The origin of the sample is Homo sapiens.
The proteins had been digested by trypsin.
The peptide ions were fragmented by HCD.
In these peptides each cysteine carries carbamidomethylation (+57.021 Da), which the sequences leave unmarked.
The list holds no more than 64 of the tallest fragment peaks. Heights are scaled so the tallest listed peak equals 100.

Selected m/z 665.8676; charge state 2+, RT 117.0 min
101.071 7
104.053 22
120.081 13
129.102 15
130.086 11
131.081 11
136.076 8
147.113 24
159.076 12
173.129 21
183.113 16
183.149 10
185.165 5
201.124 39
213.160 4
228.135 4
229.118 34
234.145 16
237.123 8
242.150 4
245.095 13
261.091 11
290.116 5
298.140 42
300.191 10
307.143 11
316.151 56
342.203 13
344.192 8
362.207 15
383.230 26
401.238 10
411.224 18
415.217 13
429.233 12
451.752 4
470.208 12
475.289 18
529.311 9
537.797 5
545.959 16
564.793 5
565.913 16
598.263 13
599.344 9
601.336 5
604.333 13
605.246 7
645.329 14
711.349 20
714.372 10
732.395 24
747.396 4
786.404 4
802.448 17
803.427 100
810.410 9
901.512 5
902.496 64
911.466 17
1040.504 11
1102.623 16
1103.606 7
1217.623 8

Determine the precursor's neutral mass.
1329.721 Da, obtained as 2 × (m/z − 1.00728).

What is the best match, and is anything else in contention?
LDSLVAQQ(+0.98)LQSK
Est. probability: 0.95
Also possible: LDSLVAQ(+0.98)QLQSK 0.05
The site of the modification is ambiguous.

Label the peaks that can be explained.
imm Q = 101.071, y1-18 = 129.102, y1-17 = 130.086, y1 = 147.113, LV-28 internal = 185.165, a2 = 201.124, LV internal = 213.160, b2 = 229.118, y2 = 234.145, LQ internal = 242.150, b3-18 = 298.140, SLV internal = 300.191, b3 = 316.151, y3-18 = 344.192, y3 = 362.207, a4 = 401.238, b4-18 = 411.224, DSLV internal = 415.217, b4 = 429.233, y8^2+ = 451.752, y4 = 475.289, b6 = 599.344, y5 = 604.333, y6-18 = 714.372, y6 = 732.395, y7-17 = 786.404, y7 = 803.427, y8 = 902.496, y10 = 1102.623, y11 = 1217.623

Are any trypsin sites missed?
No missed cleavages.

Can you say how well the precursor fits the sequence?
The calculated m/z comes out at 665.8643, for an error of +5.0 ppm.

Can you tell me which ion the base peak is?
The identity of the m/z 803.427 peak is y7: the last 7 residues (AQQLQSK), charge 1+.